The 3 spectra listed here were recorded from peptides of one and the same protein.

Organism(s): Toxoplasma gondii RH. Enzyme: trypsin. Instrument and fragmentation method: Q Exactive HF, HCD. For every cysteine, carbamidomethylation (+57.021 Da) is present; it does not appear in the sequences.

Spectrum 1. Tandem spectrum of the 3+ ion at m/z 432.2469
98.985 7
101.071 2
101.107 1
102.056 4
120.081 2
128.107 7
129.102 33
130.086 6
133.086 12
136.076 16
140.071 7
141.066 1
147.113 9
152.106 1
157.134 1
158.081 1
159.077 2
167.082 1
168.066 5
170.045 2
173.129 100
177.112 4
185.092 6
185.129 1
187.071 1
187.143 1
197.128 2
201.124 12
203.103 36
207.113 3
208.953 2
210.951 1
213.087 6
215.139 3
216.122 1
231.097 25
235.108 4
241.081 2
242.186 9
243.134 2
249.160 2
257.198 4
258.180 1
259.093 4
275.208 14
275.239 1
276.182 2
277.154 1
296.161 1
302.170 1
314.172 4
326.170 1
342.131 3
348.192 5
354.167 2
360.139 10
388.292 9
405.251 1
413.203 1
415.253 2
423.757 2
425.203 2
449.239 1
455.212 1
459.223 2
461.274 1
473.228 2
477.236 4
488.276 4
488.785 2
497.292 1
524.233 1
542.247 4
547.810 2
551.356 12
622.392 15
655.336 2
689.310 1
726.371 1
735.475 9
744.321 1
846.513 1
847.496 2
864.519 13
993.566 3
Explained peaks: 173.129 a(2)+ | 203.103 int TE-CO | 129.102 y(1)-H2O+ | 231.097 int TE | 136.076 imm Y | 622.392 y(5)+ | 275.208 y(2)+ | 864.519 y(7)+ | 551.356 y(4)+ | 201.124 b(2)+ | 360.139 int TEE | 242.186 int LK | 735.475 y(6)+ | 388.292 y(3)+ | 147.113 y(1)+ | 130.086 y(1)-NH3+ | 213.087 int TE-H2O | 348.192 int LAY | 477.236 int ELAY | 259.093 int EE | 235.108 int AY | 102.056 imm E | 257.198 y(2)-H2O+ | 542.247 b(5)-H2O+ | 488.276 y(8)-H2O++ | 314.172 int ELA | 207.113 int AY-CO | 342.131 int TEE-H2O | 215.139 int LT | 993.566 y(8)+ | 249.160 int YL-CO | 241.081 int EE-H2O | 197.128 int LT-H2O | 243.134 int EL | 473.228 int LTEE | 276.182 y(4)++ | 655.336 b(6)-H2O+ | 423.757 y(7)-H2O++ | 847.496 y(7)-NH3+ | 547.810 y(9)++ | 726.371 b(7)-H2O+ | 846.513 y(7)-H2O+ | 413.203 b(4)-H2O+ | 185.129 int LA | 296.161 int ELA-H2O | 497.292 y(8)++ | 405.251 int YLK | 187.143 int LT-CO | 277.154 int YL | 101.107 imm K | 157.134 int LA-CO | 461.274 int LAYL | 302.170 b(3)+ | 258.180 y(2)-NH3+
Hits: {"SLTEELAYLKK": "99%"}

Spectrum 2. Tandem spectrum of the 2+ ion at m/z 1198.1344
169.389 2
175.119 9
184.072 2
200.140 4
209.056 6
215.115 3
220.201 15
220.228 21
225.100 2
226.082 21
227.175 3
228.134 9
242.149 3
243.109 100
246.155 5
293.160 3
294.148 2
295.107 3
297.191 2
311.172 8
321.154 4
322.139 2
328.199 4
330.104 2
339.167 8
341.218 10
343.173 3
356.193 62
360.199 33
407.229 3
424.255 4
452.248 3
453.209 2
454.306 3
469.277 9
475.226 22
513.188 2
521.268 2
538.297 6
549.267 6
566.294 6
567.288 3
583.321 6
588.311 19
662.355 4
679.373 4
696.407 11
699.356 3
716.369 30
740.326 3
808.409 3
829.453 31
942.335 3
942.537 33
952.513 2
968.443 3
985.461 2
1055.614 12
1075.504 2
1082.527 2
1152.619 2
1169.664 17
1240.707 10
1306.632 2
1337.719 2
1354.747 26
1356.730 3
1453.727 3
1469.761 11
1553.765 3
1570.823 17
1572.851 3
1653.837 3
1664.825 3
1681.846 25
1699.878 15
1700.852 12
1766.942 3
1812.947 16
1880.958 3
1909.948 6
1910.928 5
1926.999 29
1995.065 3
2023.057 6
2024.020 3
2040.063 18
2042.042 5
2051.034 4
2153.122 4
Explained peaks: 243.109 b(2)+ | 356.193 b(3)+ | 360.199 y(3)+ | 942.537 y(8)+ | 829.453 y(7)+ | 716.369 y(6)+ | 1926.999 y(17)+ | 1354.747 y(12)+ | 1681.846 y(15)-H2O+ | 475.226 y(4)+ | 226.082 b(2)-NH3+ | 588.311 y(5)+ | 2040.063 y(18)+ | 1169.664 y(10)+ | 1570.823 y(14)+ | 1812.947 y(16)+ | 1699.878 y(15)+ | 1055.614 y(9)+ | 1469.761 y(13)+ | 696.407 b(6)+ | 1240.707 y(11)+ | 341.218 int ILN | 175.119 y(1)+ | 469.277 b(4)+ | 228.134 int LN | 339.167 b(3)-NH3+ | 1909.948 y(17)-NH3+ | 583.321 b(5)+ | 566.294 b(5)-NH3+ | 2023.057 y(18)-NH3+ | 246.155 y(2)+ | 679.373 b(6)-NH3+ | 328.199 a(3)+ | 200.140 int LN-CO | 452.248 b(4)-NH3+ | 242.149 int QI | 227.175 int IL | 343.173 y(3)-NH3+ | 215.115 a(2)+ | 1453.727 b(13)+ | 454.306 int ILNL | 225.100 b(2)-H2O+ | 1337.719 y(12)-NH3+
Hits: {"NQILNLT(fo)TDNANILLQIDNAR": "90%"}

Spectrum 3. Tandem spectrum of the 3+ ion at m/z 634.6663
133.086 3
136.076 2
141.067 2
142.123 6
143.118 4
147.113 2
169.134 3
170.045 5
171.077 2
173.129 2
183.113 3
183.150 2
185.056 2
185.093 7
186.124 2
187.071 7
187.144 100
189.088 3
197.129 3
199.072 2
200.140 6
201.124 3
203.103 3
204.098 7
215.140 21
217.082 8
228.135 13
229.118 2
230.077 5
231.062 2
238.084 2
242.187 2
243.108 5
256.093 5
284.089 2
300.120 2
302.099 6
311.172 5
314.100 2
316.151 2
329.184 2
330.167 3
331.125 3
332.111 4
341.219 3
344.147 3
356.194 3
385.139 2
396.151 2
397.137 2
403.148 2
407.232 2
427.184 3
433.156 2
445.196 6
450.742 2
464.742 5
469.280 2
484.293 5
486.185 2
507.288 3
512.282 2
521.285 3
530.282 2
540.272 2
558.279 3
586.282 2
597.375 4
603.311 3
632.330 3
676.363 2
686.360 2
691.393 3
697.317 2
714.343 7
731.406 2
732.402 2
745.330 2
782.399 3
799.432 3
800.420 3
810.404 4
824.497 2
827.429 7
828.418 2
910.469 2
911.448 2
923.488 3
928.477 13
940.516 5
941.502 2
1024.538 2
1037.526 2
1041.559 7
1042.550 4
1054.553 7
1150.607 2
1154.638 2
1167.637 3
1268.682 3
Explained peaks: 187.144 a(2)+ | 215.140 b(2)+ | 228.135 int LN | 928.477 b(8)+ | 217.082 int TD | 1041.559 b(9)+ | 187.071 y(2)-NH3+ | 204.098 y(2)+ | 185.093 int TT-H2O | 302.099 y(3)-NH3+ | 200.140 int LN-CO | 445.196 b(4)+ | 311.172 int NLT-H2O | 464.742 b(8)++ | 230.077 int DN | 243.108 int NQ | 484.293 int LKNQ | 330.167 b(3)+ | 203.103 int TT | 341.219 int ILN | 356.194 int NQI | 201.124 int ID-CO | 344.147 int IDD | 189.088 int TD-CO | 800.420 b(7)+ | 521.285 b(9)++ | 691.393 b(12)++ | 782.399 b(7)-H2O+ | 558.279 b(5)+ | 1268.682 b(11)+ | 427.184 b(4)-H2O+ | 197.129 b(2)-H2O+ | 331.125 int TDN | 469.280 int NQIL | 329.184 int NLT | 231.062 int DD | 1154.638 b(10)+ | 403.148 y(4)-NH3+ | 512.282 b(9)-H2O++ | 911.448 b(8)-NH3+ | 199.072 int TD-H2O | 540.272 b(5)-H2O+ | 229.118 int ID | 1024.538 b(9)-NH3+ | 530.282 a(5)+ | 910.469 b(8)-H2O+ | 242.187 int LK
Hits: {"TIDDLKNQILNLTTDNA": "99%"}

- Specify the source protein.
  Keratin, type I cytoskeletal 10 (KRT10, P13645, Homo sapiens).

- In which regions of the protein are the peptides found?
  TIDDLKNQILNLTTDNA (202-218), NQILNLTTDNANILLQIDNAR (208-228), SLTEELAYLKK (275-285).

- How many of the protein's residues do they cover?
  Sequence coverage is 7% (38 of 584 residues).